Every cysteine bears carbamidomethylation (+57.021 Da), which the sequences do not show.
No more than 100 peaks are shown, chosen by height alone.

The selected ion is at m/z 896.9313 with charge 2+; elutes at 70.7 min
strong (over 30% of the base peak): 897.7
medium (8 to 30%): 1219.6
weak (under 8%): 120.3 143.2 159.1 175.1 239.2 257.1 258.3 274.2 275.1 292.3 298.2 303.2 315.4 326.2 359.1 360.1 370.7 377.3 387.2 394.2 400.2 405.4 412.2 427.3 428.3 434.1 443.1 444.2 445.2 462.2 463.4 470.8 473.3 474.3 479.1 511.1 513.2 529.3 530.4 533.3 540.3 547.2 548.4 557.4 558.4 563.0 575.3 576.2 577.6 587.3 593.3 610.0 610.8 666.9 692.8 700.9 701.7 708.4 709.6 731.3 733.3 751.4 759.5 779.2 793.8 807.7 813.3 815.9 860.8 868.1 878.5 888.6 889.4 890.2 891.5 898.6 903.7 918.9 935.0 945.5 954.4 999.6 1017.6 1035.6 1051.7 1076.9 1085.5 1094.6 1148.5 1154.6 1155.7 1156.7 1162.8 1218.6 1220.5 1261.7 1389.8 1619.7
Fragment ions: 175.1 [y1 +R] | 274.2 [y2 +V] | 593.3 [y5 +GM[Oxidation]D] | 708.4 [y6 +D] | 807.7 [y7 +V] | 1218.6 [y11] | 610.0 [y11^2] | 258.3 [b3 +GLS] | 405.4 [b4 +F] | 462.2 [b5 +G] | 1085.5 [b11] | 387.2 [b4-H2O] | 444.2 [b5-H2O] | 557.4 [b6-H2O] | 143.2 [a2] | 377.3 [a4] | 120.3 [immonium F] | 445.2 [b5-H2O iso1] | 558.4 [b6-H2O iso1]
Candidate: GLSFGIPGEQVDGM[Oxidation]DVR
Assignment confidence: confident
Could also be: n/a
Mods: oxidation on M14; Formula: C76H121N21O27S; Intensity explained: 19%; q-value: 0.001; From protein: Pyruvate dehydrogenase E1 component subunit alpha (pdhA, A0AAX3W968); Protein positions: 220-236; Species: Methylorubrum extorquens; Precursor neutral mass: 1791.848 Da

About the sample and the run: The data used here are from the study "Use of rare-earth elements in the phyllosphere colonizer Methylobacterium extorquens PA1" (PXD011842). Sample organism: Methylorubrum extorquens PA1. Recorded for this sample: strain: PA1; material: bacterial cells; setting: in planta (Arabidopsis thaliana phyllosphere). The protein sample was treated with trypsin for digestion. The fragmentation method was HCD, and the measurements were made on Orbitrap Fusion. Expect fragment mass errors of up to 0.5 m/z.